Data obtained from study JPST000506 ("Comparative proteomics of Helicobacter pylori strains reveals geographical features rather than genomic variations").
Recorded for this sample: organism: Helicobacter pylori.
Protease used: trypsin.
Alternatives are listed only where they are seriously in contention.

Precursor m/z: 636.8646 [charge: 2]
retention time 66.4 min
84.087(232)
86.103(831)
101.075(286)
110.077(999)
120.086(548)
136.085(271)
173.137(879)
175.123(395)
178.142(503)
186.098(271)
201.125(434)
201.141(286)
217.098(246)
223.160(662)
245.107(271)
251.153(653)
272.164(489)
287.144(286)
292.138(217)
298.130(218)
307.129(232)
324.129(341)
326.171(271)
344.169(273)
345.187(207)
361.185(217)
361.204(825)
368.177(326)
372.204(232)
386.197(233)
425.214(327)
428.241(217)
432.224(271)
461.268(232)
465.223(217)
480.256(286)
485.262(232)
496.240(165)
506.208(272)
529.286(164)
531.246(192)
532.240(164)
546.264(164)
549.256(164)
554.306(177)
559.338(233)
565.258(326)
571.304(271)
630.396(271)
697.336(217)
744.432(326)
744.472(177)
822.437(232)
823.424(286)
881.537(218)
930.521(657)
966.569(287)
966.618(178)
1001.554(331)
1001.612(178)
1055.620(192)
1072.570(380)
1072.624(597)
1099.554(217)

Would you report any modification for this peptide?
No, none to report.

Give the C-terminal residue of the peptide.
Arginine, R.

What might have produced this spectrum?
1. SIAASVNALSLAR [99%]

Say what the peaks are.
y1 175.123, b2 201.125, b3 272.164, internal NALS 386.197, b6 529.286, y5 559.338, y6 630.396, b8-NH3 697.336, y7 744.432, y9 930.521, y10 1001.554, y11-NH3 1055.620, y11 1072.624

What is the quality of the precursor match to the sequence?
The expected m/z is 636.8672, making the error -4.0 ppm.

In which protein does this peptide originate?
Heat-inducible transcription repressor HrcA (hrcA, A0ABD4B565, Helicobacter pylori), residues 175 to 187; number of other genes with the same peptide: 1.

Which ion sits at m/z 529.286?
m/z 529.286 is identified as b6, representing the first 6 residues (SIAASV), charge 1+.